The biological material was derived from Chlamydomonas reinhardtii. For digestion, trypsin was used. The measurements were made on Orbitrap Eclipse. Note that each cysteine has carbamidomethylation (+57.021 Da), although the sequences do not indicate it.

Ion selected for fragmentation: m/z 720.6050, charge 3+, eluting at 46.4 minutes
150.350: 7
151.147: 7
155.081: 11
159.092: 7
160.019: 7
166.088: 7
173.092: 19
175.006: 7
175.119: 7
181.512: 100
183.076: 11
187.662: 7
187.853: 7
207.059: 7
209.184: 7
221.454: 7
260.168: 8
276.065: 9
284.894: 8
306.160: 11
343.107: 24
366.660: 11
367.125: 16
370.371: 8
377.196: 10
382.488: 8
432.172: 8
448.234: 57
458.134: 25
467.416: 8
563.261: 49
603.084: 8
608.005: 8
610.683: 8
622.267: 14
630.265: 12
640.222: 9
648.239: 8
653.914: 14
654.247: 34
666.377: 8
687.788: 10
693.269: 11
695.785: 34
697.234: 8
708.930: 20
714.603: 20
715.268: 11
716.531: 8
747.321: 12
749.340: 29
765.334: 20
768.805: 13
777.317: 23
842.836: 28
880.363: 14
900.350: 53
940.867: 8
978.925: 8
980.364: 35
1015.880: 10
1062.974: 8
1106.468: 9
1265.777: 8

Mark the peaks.
175.119 y1 | 306.160 y2 | 377.196 y3 | 448.234 y4 | 563.261 y5 | 749.340 y6 | 1106.468 y9 | 622.267 y10++ | 695.785 y11++ | 777.317 y12++ | 842.836 y13++ | 900.350 y14++ | 980.364 y15++ | 653.914 y15+++ | 1015.880 y16++ | 366.660 y6-NH3++ | 768.805 y12-NH3++ | 183.076 b2-H2O | 343.107 b3-H2O | 458.134 b4-H2O | 697.234 b11-H2O++ | 173.092 a2 | 714.603 precursor-H2O+++ | 276.065 int(CD) | 159.092 imm W

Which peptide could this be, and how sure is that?
EACDMYM[+15.9949]HNQDWDAAMR
Match probability: 0.98